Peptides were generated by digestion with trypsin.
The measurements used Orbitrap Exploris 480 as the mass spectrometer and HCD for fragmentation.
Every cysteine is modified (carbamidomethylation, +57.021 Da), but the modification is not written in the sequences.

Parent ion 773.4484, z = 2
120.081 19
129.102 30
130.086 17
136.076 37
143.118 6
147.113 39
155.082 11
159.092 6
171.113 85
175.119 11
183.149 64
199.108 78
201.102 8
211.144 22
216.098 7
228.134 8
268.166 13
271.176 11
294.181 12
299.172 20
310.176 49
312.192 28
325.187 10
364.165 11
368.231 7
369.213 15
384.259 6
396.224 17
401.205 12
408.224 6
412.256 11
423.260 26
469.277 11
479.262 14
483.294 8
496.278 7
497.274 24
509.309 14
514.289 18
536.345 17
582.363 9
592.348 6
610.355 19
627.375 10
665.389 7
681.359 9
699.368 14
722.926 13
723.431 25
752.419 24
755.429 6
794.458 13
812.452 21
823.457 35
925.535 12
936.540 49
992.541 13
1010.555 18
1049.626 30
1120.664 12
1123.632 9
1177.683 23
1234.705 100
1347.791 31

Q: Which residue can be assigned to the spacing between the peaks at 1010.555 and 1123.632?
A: The interval measures 113.077 and matches leucine or isoleucine (L/I), residue mass 113.084.

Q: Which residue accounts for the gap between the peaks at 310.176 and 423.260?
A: Difference 113.084, in line with leucine or isoleucine (L/I) (residue mass 113.084).

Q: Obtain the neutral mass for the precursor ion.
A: 1544.882 Da = 2 × (m/z − 1.00728).

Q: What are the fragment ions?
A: 147.113 -> y1 +K | 310.176 -> y2 +Y | 423.260 -> y3 +L | 536.345 -> y4 +I | 665.389 -> y5 +E | 752.419 -> y6 +S | 823.457 -> y7 +A | 936.540 -> y8 +L | 1049.626 -> y9 +L | 1120.664 -> y10 +A | 1177.683 -> y11 +G | 1234.705 -> y12 +G | 1347.791 -> y13 +I | 722.926 -> y14²⁺ +P | 199.108 -> b2 +TP | 312.192 -> b3 +I | 369.213 -> b4 +G | 497.274 -> b6 +GA | 610.355 -> b7 +L | 1010.555 -> b11 | 1123.632 -> b12 +I | 129.102 -> y1-H2O | 130.086 -> y1-NH3 | 294.181 -> b3-H2O | 408.224 -> b5-H2O | 479.262 -> b6-H2O | 592.348 -> b7-H2O | 992.541 -> b11-H2O | 171.113 -> a2 | 469.277 -> a6 | 582.363 -> a7 | 183.149 -> internal PI-CO | 211.144 -> internal PI | 228.134 -> internal IGG | 268.166 -> internal PIG | 299.172 -> internal IGGA | 325.187 -> internal PIGG | 396.224 -> internal PIGGA | 401.205 -> internal LASE | 509.309 -> internal PIGGAL | 136.076 -> Y immonium

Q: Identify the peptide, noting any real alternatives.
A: TPIGGALLASEILYK
Match probability: 99%
Other possibilities: -